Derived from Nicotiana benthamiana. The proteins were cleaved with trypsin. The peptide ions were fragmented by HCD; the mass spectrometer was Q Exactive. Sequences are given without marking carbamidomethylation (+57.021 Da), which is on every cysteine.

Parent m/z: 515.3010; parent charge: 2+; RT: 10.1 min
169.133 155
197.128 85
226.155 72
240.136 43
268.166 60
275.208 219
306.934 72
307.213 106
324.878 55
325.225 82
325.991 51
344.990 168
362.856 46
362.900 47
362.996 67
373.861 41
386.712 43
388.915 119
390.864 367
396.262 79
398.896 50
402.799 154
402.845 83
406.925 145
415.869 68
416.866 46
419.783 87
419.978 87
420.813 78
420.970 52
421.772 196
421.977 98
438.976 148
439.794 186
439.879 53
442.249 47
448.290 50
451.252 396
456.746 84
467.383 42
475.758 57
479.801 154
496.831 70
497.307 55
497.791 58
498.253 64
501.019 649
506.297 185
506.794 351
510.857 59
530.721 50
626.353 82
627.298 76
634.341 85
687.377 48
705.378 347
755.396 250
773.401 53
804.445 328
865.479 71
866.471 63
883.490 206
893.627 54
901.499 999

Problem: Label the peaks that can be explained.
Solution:
mz,ion
275.21,y_2
634.34,y_5
705.38,y_6
804.45,y_7
901.50,y_8
451.25,y_8^2
226.16,b_2
325.23,b_3
396.26,b_4
497.31,b_5
626.35,b_6
755.40,b_7
883.49,b_8
442.25,b_8^2
687.38,y_6-H2O
307.21,b_3-H2O
865.48,b_8-H2O
866.47,b_8-NH3
506.30,p-H2O^2
506.79,p-NH3^2
169.13,internal PV-CO
197.13,internal PV
268.17,internal PVA
498.25,internal PVATE
627.30,internal PVATEE

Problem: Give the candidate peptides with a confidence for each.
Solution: KPVATEEKK
Assignment confidence: near certain, 99%